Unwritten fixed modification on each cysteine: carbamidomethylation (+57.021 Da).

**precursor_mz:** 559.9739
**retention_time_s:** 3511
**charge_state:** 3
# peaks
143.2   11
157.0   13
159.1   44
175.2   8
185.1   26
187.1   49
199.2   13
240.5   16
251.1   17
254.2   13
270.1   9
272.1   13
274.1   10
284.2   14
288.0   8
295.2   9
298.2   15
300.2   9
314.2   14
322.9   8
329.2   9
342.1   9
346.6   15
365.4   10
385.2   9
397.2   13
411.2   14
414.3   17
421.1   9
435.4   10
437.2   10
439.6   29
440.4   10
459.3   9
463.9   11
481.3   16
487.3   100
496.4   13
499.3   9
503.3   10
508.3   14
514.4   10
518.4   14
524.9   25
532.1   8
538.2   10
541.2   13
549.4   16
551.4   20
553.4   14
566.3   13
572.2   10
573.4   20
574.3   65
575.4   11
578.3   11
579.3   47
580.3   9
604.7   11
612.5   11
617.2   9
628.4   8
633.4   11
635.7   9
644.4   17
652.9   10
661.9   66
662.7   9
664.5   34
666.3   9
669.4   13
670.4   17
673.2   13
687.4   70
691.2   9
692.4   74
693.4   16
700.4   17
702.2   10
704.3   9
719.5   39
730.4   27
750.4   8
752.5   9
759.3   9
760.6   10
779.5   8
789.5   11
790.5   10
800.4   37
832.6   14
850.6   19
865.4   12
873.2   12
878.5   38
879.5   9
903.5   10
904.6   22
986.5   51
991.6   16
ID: R[+10.0083]VNQAIWLLCTGAR[+10.0083] - 0.99
PTMs: a heavy SILAC label on R1 and a heavy SILAC label on R14 | Chemical formula: C60[13C]12H120N16[15N]8O19S | Precursor error: -2.9 ppm | Matched intensity: 38% | Bonds covered: 8 of 13 | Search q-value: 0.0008 | From protein: Small ribosomal subunit protein uS7 (RPS5, P46782) | Measured neutral mass: 1676.900 Da | Order not fixed by the main ion series: R1-Q4, T11-A13
Identified fragments: 159.1 -> immonium W, 185.1 -> y1, 295.2 -> y3-H2O, 397.2 -> y4-NH3, 414.3 -> y4, 487.3 -> b8-H2O²⁺, 496.4 -> b8²⁺, 508.3 -> b4, 574.3 -> y5, 575.4 -> y5+i, 579.3 -> b5, 580.3 -> b5+i, 687.4 -> y6, 692.4 -> b6, 693.4 -> b6+i, 800.4 -> y7, 878.5 -> b7, 879.5 -> b7+i, 986.5 -> y8, 991.6 -> b8

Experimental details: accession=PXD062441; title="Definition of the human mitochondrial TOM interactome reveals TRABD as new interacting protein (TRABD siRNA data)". Sample species: Homo sapiens. Digestion was done with trypsin. The instrument was Orbitrap Ascend, and the fragmentation method was HCD. Fragment tolerance: 0.5 m/z.